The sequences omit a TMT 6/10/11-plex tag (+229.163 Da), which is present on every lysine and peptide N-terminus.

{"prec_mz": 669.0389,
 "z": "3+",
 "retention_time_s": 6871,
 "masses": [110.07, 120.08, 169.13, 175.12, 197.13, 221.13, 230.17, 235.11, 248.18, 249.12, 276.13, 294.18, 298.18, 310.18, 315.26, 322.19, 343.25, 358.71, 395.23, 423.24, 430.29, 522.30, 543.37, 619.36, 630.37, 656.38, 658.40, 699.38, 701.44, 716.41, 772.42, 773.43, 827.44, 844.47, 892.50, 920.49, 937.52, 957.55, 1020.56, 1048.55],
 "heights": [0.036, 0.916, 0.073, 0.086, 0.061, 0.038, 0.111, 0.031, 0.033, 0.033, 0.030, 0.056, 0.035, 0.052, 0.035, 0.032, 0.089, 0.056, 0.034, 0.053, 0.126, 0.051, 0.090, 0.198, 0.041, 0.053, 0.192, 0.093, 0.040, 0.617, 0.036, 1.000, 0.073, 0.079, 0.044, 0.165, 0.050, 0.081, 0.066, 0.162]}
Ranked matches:
* LSLDDFQLQPPVTFR (99%)
Modified residues: only the fixed ones
Molecular formula: C90[13C]4H146N21[15N]O26
Error: +3.3 ppm
Share of listed intensity explained: 94%
Backbone bonds with an ion: 14 of 14
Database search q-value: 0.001
Measured neutral mass: 2004.095 Da
Order not fixed by the main ion series: none
Assignments: b5 at 773.43 | imm F at 120.08 | y6 at 716.41 | y5 at 619.36 | b4 at 658.40 | b6 at 920.49 | b7 at 1048.55 | b2 at 430.29 | tag ion at 230.17 | y6-NH3 at 699.38 | b3 at 543.37 | b1 at 343.25 | y1 at 175.12 | y8 at 957.55 | y7 at 844.47 | internal PV-CO at 169.13 | y7-NH3 at 827.44 | a7 at 1020.56 | internal PV at 197.13 | internal PPV at 294.18 | y6++ at 358.71 | y3 at 423.24 | y5++ at 310.18 | y4 at 522.30 | a6 at 892.50 | internal TF-CO at 221.13 | internal PVT at 298.18 | a1 at 315.26 | internal PPVT at 395.23 | internal TF at 249.12 | y2 at 322.19 | internal FQ at 276.13

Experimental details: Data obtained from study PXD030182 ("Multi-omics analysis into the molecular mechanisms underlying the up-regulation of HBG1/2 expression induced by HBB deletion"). The sample material stems from Homo sapiens. Conditions of this sample: strain: HUDEP2; material: cells; mixed conditions: wild type and HBB knockout. For digestion, trypsin was used. For these measurements the instrument was LTQ Orbitrap and fragmentation was done by HCD.